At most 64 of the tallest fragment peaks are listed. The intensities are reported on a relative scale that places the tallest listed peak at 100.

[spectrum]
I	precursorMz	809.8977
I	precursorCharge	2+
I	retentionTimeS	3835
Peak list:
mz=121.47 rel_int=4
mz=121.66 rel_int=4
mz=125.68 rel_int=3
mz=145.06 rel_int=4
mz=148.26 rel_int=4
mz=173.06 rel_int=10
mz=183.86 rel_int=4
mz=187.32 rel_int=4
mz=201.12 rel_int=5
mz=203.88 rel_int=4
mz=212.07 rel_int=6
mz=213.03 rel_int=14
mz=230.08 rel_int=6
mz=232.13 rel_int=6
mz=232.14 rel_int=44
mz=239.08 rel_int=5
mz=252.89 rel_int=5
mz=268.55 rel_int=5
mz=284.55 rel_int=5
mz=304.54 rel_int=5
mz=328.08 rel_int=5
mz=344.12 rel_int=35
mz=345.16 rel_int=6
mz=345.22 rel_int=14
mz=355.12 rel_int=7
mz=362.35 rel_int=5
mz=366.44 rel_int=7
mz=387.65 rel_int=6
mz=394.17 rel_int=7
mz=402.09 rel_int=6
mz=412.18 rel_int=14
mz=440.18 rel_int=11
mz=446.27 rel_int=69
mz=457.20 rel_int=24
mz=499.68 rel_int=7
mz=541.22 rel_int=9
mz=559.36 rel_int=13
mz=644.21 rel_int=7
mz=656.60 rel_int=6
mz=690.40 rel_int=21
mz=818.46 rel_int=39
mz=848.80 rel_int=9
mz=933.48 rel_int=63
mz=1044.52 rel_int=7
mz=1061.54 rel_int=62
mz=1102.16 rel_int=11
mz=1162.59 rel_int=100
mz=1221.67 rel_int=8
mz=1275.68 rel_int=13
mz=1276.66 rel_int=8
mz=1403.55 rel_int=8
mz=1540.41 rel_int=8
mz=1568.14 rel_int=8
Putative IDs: {"DGGNLTQDQMITLGR": "99%"}
Chemical formula: C65H111N21O25S | Theoretical neutral mass: 1617.7781 Da | Mass error: +1.7 ppm | Cleavages seen: 12 of 14 | Protein match: Gas vesicle protein GvpFL (THSYN_11800, A0A2K8UGS0) | Order not shown by the fragments: D1-G2, G14-R15
Annotation:
1162.59 y10
446.27 y4
933.48 y8
1061.54 y9
232.14 y2
818.46 y7
344.12 b4
457.20 b5
690.40 y6
345.22 y3
559.36 y5
1275.68 y11
440.18 b5-NH3
173.06 b2
541.22 b6-NH3
1044.52 y9-NH3
212.07 b3-H2O
230.08 b3
145.06 a2

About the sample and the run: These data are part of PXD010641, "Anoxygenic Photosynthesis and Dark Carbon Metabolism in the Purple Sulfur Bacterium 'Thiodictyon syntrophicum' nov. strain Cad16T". The origin of the sample is Candidatus Thiodictyon syntrophicum str. Cad16. Experimental condition: strain: Cad16T; genome: GCA_002813775.1; material: cells from in situ dialysis bag culture; medium: autotrophic Pfennig's medium II; setting: Lake Cadagno chemocline, in situ. Proteins were digested with trypsin. Run on Q Exactive, fragmented with HCD.